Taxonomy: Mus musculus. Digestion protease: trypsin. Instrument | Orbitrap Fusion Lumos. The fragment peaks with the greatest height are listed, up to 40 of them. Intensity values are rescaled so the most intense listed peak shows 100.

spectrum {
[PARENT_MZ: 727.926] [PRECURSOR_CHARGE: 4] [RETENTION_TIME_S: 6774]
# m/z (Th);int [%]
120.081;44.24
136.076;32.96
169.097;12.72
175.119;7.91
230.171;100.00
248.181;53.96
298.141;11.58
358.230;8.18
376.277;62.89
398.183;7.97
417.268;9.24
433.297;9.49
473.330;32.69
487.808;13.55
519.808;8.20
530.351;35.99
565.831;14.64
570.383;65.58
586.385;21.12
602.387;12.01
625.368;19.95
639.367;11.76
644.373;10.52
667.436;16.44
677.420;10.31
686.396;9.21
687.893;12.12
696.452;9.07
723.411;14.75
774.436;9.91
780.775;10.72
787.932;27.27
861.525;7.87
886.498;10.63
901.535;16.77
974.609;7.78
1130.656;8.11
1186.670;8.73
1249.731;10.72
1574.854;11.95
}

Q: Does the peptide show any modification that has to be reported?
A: Yes. Modification list: a TMT 6/10/11-plex tag on the N-terminus, a TMT 6/10/11-plex tag on K16 and a TMT 6/10/11-plex tag on K19.

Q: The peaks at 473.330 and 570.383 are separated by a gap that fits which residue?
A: A difference of 97.053 is observed; it matches proline (P), residue mass 97.053.

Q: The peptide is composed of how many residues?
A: The peptide is 19 residues long.

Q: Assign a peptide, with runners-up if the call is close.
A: (tmt)-GAFRIEINFPAEYPFK(tmt)PPK(tmt) (very strong)

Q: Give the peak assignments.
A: {"120.081": "immonium F", "136.076": "immonium Y", "169.097": "PA internal", "230.171": "intact tag", "298.141": "PAE internal", "358.230": "b2", "376.277": "y1", "473.330": "y2", "565.831": "b8++", "570.383": "y3", "586.385": "y6++", "602.387": "PFK(tmt) internal", "639.367": "b9++", "644.373": "b4-NH3", "687.893": "b10++", "723.411": "b11++", "787.932": "b12++", "886.498": "b6-NH3", "1130.656": "b8", "1574.854": "b12"}

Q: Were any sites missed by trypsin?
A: 1 missed, following R4.

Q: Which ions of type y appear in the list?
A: y1, y2, y3 and y6.